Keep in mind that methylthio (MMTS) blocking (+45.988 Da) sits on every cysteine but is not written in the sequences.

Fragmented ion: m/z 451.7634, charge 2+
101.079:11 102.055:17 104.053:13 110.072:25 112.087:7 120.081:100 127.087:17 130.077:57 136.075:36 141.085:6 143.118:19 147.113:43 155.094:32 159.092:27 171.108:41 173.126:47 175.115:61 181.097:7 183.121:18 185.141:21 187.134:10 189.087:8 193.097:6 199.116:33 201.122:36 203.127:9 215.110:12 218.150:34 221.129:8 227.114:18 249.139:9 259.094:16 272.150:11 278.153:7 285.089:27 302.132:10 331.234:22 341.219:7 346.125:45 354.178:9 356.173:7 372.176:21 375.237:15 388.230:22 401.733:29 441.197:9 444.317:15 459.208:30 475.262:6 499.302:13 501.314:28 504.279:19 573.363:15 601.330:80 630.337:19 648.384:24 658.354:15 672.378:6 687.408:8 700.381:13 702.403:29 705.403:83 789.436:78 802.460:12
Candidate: LSEELLAK
Match probability: 99%
Runners-up: none close
Mods: none | Molecular formula: C40H71N9O14 | Calculated monoisotopic mass: 901.5120 Da | Precursor error: +0.2 ppm | Matched intensity: 29% | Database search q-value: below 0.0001 | From protein: Cytochrome P450 family 20 subfamily A member 1 (CYP20A1, A0A8V0ZNJ0) | Organism: Gallus gallus | Neutral mass: 901.512 Da
Marked peaks: {"y7": 789.436, "a2": 173.126, "int(SEE)": 346.125, "y1": 147.113, "b2": 201.122, "y2": 218.150, "b4": 459.208, "y6": 702.403, "y3": 331.234, "int(EEL)": 372.176, "Imm-E": 102.055, "y5": 573.363, "y4": 444.317, "b4-H2O": 441.197}

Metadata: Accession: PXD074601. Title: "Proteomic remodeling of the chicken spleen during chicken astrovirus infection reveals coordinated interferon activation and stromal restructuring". The material is from Gallus gallus. Protease used: trypsin. Instrument for these spectra: Q Exactive.